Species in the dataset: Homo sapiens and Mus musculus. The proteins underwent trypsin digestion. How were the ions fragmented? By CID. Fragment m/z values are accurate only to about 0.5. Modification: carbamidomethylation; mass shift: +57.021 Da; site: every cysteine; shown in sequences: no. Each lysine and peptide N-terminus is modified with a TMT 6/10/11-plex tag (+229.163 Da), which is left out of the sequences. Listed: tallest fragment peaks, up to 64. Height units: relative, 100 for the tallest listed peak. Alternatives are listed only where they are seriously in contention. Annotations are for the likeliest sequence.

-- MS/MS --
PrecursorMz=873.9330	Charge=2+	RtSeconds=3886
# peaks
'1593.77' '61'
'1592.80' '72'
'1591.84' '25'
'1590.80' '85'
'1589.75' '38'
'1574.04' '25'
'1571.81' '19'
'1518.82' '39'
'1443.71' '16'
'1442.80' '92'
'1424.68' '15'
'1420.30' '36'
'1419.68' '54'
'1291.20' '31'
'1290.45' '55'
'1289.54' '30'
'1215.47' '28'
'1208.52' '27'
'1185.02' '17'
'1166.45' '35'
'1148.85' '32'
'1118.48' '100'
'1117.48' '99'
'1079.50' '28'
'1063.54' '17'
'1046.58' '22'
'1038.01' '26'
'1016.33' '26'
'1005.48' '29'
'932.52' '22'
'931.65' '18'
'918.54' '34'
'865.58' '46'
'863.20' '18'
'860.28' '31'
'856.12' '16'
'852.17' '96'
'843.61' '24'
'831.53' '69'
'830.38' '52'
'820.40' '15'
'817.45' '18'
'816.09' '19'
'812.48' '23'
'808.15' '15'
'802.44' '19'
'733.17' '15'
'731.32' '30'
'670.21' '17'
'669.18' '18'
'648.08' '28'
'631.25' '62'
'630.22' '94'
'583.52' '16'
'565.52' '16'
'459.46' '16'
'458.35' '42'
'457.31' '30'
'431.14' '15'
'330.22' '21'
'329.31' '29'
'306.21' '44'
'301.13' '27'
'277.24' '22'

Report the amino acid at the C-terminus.
That is arginine (R).

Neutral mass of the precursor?
1745.851 Da, which is the difference m/z − 1.00728 multiplied by 2.

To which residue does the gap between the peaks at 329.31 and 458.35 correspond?
That is a gap of 129.04, so it matches glutamate (E) (residue mass 129.04).

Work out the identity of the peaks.
- 301.13: a1
- 306.21: y2
- 329.31: b1
- 458.35: b2
- 459.46: b2 isotope
- 630.22: b4
- 669.18: y5
- 731.32: b5
- 802.44: a6
- 812.48: b6-H2O
- 816.09: y6
- 830.38: b6
- 931.65: b7
- 1016.33: y8
- 1117.48: y9
- 1215.47: y10-NH3
- 1289.54: y11

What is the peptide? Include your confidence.
1. VEGDTVTFSFEMR (99%)